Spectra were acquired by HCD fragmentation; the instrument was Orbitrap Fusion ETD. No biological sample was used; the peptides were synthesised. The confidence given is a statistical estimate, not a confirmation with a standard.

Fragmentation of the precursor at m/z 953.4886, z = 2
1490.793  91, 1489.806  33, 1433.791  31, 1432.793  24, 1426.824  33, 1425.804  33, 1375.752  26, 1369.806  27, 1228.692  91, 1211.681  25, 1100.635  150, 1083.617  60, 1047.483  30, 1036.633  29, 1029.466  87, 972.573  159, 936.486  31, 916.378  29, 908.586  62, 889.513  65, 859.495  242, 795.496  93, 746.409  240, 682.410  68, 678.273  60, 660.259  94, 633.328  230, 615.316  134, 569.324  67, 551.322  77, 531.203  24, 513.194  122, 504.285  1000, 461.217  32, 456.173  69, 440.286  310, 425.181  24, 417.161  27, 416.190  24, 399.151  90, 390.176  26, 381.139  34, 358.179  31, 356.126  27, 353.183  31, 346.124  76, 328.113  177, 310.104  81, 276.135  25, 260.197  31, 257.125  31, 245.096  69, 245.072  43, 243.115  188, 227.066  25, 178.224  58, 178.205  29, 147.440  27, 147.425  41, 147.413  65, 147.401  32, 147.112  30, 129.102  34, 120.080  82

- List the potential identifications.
  EDTAGGFQQLLLEPM[Oxidation]LK
Posterior probability: 0.99
Could also be: none close

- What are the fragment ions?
  504.285: y4 | 440.286: y4-CH4SO | 859.495: y7 | 746.409: y6 | 633.328: y5 | 328.113: b3-H2O | 972.573: y8 | 1100.635: y9 | 615.316: y5-H2O | 513.194: b6-H2O | 660.259: b7-H2O | 795.496: y7-CH4SO | 1228.692: y10 | 399.151: b4-H2O | 1029.466: b10-H2O | 120.080: imm. F | 346.124: b3 | 245.096: internal PM[Oxidation] | 456.173: b5-H2O | 682.410: y6-CH4SO | 569.324: y5-CH4SO | 908.586: y8-CH4SO | 1083.617: y9-NH3 | 678.273: b7 | 245.072: b2 | 129.102: y1-H2O | 1489.806: y13 | 1425.804: y13-CH4SO | 1426.824: y13-CH4SO+i | 461.217: internal GFQQ | 1433.791: y12+i | 358.179: internal PM[Oxidation]L | 260.197: y2 | 257.125: internal QQ | 1047.483: b10 | 147.112: y1 | 1036.633: y9-CH4SO | 916.378: b9-H2O | 417.161: b4 | 390.176: internal GGFQ | 1375.752: y11 | 227.066: b2-H2O | 1211.681: y10-NH3 | 276.135: internal FQ | 531.203: b6 | 1432.793: y12

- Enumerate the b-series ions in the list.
  b2, b3, b4, b6, b7 and b10.

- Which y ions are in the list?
  y1, y2, y4, y5, y6, y7, y8, y9, y10, y11, y12 and y13.

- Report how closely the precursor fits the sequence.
  Referenced to the computed m/z of 953.4850, the error is +3.8 ppm.